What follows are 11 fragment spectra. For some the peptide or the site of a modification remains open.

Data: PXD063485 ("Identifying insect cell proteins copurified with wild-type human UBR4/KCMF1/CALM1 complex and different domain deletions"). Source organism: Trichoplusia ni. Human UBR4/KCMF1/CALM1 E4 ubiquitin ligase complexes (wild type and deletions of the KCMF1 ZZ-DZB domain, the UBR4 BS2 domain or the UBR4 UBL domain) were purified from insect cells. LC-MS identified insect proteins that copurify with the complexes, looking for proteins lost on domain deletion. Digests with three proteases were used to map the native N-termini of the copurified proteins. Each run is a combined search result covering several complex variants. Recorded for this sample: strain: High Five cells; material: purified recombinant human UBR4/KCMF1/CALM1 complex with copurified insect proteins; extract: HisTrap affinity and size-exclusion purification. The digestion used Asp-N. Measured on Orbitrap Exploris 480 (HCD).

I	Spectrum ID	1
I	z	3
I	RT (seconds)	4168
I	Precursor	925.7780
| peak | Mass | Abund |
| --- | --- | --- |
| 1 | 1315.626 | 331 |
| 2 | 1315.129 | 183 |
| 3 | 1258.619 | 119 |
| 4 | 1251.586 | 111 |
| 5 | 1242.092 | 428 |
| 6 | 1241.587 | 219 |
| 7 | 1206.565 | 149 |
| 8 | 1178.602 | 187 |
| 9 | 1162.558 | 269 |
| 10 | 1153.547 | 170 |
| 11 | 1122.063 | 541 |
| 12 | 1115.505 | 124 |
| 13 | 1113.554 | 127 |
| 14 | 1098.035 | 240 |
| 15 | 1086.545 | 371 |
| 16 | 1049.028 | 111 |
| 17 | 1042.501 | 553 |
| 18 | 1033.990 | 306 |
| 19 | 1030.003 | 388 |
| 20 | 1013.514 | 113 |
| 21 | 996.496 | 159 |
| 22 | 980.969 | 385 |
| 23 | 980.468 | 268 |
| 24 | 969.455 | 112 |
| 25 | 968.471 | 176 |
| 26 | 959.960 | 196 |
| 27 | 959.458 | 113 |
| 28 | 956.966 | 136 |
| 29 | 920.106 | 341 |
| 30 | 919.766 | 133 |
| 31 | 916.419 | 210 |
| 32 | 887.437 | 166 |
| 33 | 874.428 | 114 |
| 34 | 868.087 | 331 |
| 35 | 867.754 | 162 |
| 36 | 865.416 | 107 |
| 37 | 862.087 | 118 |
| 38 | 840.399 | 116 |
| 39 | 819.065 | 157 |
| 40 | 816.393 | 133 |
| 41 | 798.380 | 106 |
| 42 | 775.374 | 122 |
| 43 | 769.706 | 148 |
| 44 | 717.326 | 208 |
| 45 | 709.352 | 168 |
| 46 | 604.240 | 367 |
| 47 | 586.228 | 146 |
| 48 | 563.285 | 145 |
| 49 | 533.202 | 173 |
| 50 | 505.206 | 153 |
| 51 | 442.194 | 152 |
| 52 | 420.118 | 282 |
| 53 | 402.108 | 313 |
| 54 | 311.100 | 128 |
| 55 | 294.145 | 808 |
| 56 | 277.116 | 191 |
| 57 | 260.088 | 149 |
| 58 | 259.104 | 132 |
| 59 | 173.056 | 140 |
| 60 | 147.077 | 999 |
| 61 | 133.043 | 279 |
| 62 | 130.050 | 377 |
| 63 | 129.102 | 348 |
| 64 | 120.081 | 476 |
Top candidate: no reliable match

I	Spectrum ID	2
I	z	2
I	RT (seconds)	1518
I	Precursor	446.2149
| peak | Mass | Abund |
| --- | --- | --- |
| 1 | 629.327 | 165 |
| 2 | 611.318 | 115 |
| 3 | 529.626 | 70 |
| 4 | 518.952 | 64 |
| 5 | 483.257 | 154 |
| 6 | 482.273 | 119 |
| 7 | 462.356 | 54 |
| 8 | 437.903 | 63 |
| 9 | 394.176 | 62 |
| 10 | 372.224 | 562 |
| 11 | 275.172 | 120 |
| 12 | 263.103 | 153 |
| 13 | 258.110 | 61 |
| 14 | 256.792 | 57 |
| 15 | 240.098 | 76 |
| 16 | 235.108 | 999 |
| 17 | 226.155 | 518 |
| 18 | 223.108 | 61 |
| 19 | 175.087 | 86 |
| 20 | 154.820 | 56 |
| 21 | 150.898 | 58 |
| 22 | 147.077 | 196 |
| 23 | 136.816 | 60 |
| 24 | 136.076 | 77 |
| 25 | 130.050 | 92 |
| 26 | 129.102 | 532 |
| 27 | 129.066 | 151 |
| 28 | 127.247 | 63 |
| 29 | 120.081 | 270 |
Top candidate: DFEQPKQ
Conf.: fairly confident, 90%
Lower-ranked matches: none
Modifications: none
Matched intensity: 73%
Protein: Titin isoform X1 (LOC113495447, A0A7E5VNR1)
Matched peaks:
120.081 imm F
129.066 y1-H2O
130.050 y1-NH3
147.077 y1
226.155 int(PK)
235.108 a2
240.098 int(EQ-H2O)
258.110 int(EQ)
263.103 b2
275.172 y2
372.224 y3
482.273 y4-H2O
483.257 y4-NH3
611.318 y5-H2O
629.327 y5

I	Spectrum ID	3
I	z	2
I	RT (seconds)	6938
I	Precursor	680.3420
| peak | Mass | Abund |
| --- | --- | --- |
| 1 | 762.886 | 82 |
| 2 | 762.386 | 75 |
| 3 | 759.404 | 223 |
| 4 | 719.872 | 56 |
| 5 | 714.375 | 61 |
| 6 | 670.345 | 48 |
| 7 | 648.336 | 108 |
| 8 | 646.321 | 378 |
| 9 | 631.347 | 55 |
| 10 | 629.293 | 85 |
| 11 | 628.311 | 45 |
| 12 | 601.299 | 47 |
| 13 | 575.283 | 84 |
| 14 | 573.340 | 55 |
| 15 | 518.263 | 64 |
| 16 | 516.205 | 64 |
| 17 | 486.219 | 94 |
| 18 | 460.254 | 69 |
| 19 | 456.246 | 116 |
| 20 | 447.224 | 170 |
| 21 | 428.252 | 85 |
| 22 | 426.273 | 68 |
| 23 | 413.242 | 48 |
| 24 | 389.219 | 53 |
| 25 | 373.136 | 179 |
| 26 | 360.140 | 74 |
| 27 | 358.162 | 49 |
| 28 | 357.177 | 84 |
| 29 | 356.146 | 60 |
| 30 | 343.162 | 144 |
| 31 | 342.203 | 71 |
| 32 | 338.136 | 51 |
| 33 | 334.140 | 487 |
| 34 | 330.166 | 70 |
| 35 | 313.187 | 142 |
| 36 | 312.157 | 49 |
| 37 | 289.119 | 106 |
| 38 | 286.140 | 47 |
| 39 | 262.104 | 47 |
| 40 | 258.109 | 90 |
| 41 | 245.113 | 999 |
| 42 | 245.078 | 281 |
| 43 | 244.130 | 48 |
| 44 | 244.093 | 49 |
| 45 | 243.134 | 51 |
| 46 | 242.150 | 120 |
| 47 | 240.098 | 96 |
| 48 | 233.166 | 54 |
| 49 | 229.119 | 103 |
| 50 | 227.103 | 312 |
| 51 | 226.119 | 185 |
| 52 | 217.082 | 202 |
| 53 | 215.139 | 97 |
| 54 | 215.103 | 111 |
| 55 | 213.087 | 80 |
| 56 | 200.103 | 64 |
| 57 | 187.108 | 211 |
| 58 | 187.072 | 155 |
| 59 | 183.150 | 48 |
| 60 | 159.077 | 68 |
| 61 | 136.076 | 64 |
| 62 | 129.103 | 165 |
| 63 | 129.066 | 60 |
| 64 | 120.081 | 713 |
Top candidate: DAFLQALIDEQP
Conf.: confident, 99%
Lower-ranked matches: none
Modifications: none
Matched intensity: 46%
Protein: Protein purity of essence (LOC113494523, A0A7E5VK81)
Matched peaks:
120.081 imm F
159.077 a2
187.072 b2
226.119 y2-H2O
227.103 y2-NH3
244.130 y2
313.187 int(LQA)
334.140 b3
342.203 int(LID)
356.146 y3-NH3
358.162 int(IDE)
373.136 int(DEQ)
389.219 int(FLQ)
413.242 int(ALID)
426.273 int(LQAL)
447.224 b4
460.254 int(AFLQ)
486.219 int(IDEQ)
575.283 b5
628.311 b6-H2O
629.293 b6-NH3
646.321 b6
714.375 y6
759.404 b7

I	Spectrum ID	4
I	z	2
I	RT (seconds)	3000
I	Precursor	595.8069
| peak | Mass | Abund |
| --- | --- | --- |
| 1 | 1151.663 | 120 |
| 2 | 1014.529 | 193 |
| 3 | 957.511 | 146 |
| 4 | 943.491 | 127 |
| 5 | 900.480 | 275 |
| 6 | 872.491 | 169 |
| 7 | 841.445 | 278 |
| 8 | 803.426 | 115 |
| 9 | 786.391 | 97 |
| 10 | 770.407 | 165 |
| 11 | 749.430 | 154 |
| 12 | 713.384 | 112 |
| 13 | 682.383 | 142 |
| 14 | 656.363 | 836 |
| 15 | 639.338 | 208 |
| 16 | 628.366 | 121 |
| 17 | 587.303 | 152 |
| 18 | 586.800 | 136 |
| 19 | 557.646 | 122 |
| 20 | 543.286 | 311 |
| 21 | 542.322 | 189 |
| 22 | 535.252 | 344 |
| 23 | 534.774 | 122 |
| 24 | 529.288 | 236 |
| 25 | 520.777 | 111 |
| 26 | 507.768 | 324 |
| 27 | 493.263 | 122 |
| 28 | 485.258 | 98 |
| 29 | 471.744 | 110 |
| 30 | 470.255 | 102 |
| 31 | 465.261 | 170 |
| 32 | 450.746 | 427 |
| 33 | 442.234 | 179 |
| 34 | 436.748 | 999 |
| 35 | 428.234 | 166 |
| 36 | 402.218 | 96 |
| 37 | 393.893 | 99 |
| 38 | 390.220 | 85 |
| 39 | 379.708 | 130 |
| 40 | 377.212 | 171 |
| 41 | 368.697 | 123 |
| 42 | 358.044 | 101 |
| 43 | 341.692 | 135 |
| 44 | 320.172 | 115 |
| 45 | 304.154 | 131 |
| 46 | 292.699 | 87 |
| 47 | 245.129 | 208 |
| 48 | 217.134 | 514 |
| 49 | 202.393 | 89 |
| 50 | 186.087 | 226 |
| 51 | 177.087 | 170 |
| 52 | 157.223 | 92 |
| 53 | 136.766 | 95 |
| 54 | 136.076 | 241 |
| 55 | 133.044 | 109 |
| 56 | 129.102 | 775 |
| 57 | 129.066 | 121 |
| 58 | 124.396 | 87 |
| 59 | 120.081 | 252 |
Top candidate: unknown

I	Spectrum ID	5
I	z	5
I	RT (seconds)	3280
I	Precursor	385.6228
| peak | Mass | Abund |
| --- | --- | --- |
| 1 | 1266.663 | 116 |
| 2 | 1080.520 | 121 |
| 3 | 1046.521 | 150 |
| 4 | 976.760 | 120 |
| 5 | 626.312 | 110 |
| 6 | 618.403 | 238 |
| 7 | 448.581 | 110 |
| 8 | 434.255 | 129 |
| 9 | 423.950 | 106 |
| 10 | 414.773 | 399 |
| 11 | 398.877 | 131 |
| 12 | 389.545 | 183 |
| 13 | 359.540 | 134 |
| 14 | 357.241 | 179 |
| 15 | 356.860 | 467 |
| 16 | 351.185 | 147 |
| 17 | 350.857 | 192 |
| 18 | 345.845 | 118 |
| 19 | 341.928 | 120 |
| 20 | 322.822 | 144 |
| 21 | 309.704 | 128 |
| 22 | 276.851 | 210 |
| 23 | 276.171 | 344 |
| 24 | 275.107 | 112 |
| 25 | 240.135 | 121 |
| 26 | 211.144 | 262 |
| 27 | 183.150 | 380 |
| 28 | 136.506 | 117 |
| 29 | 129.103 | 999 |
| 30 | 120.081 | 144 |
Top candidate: DKC(cam)LHSKNIPLVKFKP
Conf.: tentative, 60%
Lower-ranked matches: none
Matched peaks:
120.081 imm F
276.851 y7+++
309.704 y5++
414.773 y7++
618.403 y5

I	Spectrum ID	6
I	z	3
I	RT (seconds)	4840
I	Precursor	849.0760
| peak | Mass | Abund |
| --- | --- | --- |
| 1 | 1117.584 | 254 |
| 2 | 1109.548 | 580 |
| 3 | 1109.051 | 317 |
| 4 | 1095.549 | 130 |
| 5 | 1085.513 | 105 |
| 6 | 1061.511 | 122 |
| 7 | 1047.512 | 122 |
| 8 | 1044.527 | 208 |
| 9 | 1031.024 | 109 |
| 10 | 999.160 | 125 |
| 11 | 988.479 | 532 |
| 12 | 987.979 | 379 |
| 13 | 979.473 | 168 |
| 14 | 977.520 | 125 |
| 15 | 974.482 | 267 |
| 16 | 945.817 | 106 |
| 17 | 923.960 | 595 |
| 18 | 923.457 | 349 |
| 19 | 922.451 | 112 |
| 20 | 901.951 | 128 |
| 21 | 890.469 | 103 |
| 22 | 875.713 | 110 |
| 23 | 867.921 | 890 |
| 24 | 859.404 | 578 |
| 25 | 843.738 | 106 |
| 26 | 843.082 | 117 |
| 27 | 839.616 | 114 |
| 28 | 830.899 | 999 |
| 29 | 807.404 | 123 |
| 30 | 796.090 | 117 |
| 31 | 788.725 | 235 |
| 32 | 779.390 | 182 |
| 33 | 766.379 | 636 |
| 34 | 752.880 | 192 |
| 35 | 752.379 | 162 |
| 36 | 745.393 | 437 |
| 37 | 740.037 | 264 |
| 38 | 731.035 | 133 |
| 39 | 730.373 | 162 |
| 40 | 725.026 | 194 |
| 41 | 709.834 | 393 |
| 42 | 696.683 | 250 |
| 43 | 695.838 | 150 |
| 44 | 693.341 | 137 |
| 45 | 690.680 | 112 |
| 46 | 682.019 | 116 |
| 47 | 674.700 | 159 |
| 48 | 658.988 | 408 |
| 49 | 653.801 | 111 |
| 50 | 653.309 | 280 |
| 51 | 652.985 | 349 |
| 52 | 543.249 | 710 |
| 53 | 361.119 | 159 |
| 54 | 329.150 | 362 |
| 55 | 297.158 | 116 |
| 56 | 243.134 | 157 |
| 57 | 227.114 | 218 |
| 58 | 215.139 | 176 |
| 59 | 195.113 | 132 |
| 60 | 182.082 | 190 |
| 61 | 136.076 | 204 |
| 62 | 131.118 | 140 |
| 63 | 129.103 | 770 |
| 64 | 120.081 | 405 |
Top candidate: not identified

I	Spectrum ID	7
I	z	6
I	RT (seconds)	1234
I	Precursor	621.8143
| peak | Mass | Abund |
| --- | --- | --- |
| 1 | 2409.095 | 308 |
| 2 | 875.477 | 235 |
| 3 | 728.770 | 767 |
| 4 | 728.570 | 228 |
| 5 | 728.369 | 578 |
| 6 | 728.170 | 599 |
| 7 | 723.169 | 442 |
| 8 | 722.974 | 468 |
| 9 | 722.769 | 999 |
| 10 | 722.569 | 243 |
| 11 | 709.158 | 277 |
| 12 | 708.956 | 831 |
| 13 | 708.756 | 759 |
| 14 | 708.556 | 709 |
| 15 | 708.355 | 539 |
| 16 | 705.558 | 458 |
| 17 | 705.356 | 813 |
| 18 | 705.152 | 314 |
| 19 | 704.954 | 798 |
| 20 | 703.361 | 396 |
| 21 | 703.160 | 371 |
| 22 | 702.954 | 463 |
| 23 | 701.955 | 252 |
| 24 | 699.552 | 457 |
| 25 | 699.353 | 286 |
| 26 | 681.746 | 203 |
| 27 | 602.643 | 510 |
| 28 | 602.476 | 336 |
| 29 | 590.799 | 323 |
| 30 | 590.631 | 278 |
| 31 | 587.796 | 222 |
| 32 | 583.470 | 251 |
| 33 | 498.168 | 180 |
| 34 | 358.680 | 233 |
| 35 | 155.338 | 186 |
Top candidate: unassigned

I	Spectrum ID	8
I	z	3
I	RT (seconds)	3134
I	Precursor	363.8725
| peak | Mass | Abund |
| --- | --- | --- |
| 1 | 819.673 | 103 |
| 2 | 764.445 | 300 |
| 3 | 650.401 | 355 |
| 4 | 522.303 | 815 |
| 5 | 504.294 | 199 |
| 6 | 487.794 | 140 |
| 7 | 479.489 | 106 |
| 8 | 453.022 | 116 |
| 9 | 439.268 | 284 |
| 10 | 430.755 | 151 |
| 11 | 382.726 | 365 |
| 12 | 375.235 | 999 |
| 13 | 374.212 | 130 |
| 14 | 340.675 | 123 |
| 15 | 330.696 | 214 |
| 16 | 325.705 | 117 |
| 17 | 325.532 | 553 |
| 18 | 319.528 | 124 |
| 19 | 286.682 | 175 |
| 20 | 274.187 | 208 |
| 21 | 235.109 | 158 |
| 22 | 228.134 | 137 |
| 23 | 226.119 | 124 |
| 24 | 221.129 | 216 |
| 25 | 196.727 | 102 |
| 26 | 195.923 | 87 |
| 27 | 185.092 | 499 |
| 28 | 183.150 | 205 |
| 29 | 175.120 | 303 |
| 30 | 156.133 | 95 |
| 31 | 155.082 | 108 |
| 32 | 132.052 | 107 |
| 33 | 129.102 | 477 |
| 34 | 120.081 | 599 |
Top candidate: DPLNKFTVR
Conf.: confident, 99%
Lower-ranked matches: none
Modifications: none
Matched intensity: 70%
Protein: non-specific serine/threonine protein kinase (LOC113495656, A0A7E5VPP5)
Matched peaks:
120.081 imm F
175.120 y1
185.092 a2
228.134 int(LN)
274.187 y2
325.532 y8+++
325.705 y5++
374.212 y6-NH3++
375.235 y3
382.726 y6++
430.755 y7-NH3++
439.268 y7++
487.794 y8++
504.294 y4-H2O
522.303 y4
650.401 y5
764.445 y6

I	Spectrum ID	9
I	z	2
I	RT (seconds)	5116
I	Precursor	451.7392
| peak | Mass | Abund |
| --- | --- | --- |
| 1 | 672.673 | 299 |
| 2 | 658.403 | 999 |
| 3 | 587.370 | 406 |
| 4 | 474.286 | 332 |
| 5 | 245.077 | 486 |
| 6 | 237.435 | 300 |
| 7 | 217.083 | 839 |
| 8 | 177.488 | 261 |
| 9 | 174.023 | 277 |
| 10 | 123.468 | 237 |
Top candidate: DEALRWL
Conf.: fairly confident, 85%
Lower-ranked matches: none
Modifications: none
Matched intensity: 69%
Matched peaks:
217.083 a2
245.077 b2
474.286 y3
587.370 y4
658.403 y5

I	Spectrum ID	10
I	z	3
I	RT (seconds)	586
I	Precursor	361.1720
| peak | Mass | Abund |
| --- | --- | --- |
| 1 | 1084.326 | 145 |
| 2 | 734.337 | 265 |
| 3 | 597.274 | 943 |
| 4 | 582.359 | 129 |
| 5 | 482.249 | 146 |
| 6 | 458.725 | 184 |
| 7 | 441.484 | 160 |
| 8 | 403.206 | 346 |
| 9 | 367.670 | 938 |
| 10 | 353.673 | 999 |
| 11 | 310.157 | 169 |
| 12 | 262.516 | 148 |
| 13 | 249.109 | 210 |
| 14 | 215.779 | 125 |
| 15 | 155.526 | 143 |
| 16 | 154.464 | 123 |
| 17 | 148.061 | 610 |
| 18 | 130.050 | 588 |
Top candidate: DTRSHHVTE
Conf.: fairly confident, 90%
Lower-ranked matches: none
Modifications: none
Matched intensity: 61%
Protein: Uncharacterized protein LOC113493551 isoform X1 (LOC113493551, A0A7E5VGK8)
Matched peaks:
130.050 y1-H2O
148.061 y1
249.109 y2
367.670 b6++
458.725 b8-H2O++
482.249 int(TRSH)
597.274 b5
734.337 b6

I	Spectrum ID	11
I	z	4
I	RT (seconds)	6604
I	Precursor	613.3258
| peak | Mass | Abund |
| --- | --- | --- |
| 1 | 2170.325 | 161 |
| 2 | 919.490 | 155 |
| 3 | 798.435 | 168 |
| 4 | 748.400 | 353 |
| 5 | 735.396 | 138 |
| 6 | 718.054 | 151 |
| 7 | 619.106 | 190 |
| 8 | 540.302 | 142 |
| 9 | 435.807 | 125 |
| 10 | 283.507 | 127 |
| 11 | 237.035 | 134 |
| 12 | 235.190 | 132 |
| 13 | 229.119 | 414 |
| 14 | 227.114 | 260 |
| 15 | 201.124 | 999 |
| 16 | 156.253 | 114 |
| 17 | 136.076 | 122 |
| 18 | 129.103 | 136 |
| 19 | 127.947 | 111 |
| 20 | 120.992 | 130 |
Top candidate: DLAALEDKVSTLDGEAARLAAIHA
Conf.: tentative, 60%
Lower-ranked matches: none
Matched peaks:
201.124 a2
227.114 y2
229.119 b2
540.302 y11++
748.400 y15++
919.490 y18++